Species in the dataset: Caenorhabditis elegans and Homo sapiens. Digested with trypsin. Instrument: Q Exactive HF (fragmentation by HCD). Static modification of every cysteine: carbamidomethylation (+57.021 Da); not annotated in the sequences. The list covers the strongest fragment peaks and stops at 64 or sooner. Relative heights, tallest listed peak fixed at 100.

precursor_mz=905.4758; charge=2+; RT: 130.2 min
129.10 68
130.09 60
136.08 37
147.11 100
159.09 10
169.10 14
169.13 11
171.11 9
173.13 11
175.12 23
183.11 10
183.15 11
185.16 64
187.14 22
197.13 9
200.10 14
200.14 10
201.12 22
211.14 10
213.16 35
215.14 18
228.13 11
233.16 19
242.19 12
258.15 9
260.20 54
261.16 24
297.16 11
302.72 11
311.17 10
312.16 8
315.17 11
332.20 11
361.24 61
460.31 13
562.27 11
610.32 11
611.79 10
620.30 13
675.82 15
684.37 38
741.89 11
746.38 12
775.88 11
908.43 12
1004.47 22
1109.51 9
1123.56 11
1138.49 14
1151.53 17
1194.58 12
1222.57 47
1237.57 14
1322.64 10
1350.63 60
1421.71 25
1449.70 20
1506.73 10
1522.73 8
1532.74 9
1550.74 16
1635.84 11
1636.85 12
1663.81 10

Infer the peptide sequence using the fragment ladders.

The precursor ion (m/z 905.4758, charge 2+) has a neutral mass of 1808.937 Da.

Stepping through the y ions from the C-terminus, beginning from water plus a proton (19.018):
y1 147.11: +128.09 = K
y2 260.20: +113.09 = L/I
y3 361.24: +101.04 = T
y4 460.31: +99.07 = V
Interval from the last y ion to the full peptide (MH+): 1349.63 = unidentified residues

Stepping through the b ions from the N-terminus, beginning from a proton (1.007):
b2 213.16: +212.15 = perhaps L/I + V (order unknown)
b 746.38: +533.22 = unidentified residues
b 1004.47: +258.09 = perhaps E + E
b 1151.53: +147.06 = F
b 1222.57: +71.04 = A
b 1350.63: +128.06 = Q
b 1449.70: +99.07 = V
b 1550.74: +101.04 = T
(MH+ - H2O) less the final b ion: 241.19 = perhaps K + L/I (order unknown)

That gives <212.15><533.22><258.09>FAQVTLK; these steps do not settle the rest. Read L as L or I.

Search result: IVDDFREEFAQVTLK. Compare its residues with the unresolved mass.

212.15 Da is IV, whose residues add up to 212.152.
533.22 Da is DDFR, whose residues add up to 533.223.
258.09 Da is EE, whose residues add up to 258.085.
The peptide's calculated mass is 1808.931 Da.

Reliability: 99%
Assigned peaks: 129.10 (y1-H2O), 130.09 (y1-NH3), 147.11 (y1), 173.13 (int VT-CO), 183.11 (int VT-H2O), 185.16 (a2), 187.14 (int TL-CO), 197.13 (int TL-H2O), 200.10 (int AQ), 200.14 (int QV-CO), 201.12 (int VT), 213.16 (b2), 215.14 (int TL), 228.13 (int QV), 242.19 (y2-H2O), 260.20 (y2), 361.24 (y3), 460.31 (y4), 611.79 (b10(2+)), 675.82 (b11(2+)), 684.37 (y11(2+)), 741.89 (y12(2+)), 746.38 (b6), 775.88 (b13(2+)), 1004.47 (b8), 1151.53 (b9), 1194.58 (a10), 1222.57 (b10), 1322.64 (a11), 1350.63 (b11), 1421.71 (a12), 1449.70 (b12), 1532.74 (b13-H2O), 1550.74 (b13)